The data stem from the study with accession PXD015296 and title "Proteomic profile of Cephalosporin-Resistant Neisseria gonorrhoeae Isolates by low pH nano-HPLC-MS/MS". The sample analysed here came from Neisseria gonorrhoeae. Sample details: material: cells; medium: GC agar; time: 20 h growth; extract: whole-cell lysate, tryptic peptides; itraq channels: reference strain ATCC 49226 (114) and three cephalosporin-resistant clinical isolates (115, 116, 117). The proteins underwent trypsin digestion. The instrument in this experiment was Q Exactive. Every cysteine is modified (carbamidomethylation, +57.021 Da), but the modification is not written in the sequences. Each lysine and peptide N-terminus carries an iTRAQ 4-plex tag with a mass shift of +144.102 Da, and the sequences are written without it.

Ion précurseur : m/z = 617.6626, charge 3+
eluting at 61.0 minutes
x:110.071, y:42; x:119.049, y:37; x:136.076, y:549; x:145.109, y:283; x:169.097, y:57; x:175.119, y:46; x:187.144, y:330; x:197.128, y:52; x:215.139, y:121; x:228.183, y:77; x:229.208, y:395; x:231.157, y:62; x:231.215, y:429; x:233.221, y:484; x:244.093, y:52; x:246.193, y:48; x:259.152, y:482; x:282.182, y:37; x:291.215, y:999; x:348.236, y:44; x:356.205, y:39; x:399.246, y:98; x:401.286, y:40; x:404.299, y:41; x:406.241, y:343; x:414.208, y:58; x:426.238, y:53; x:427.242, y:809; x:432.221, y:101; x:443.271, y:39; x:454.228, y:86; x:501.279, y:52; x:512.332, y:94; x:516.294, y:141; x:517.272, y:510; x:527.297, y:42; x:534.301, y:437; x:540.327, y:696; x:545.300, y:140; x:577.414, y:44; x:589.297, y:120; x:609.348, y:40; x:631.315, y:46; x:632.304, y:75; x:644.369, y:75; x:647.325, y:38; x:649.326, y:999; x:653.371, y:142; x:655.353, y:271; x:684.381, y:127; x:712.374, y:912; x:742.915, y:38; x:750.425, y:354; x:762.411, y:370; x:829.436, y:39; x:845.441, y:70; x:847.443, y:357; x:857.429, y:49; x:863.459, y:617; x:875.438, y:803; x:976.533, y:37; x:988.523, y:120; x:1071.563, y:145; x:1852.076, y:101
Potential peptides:
1. GETIVDGAVDPHDILR [90%]
Modified residues: only the fixed ones
Chemical formula: C77[13C]3H131N22[15N]O27
Matched intensity: 12%
Bond coverage: 7 of 15
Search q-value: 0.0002
Protein: DNA-directed RNA polymerase subunit beta' (rpoC, Q5F5R6)
Protein positions: 1210-1225
Precursor neutral mass: 1849.966 Da
Fragment assignments: 175.12 y_1 | 401.29 y_3 | 653.37 y_5 | 750.43 y_6 | 432.22 b_3 | 545.30 b_4 | 644.37 b_5 | 847.44 y_7-18 | 414.21 b_3-18 | 527.30 b_4-18 | 110.07 Imm-H | 145.11 tag ion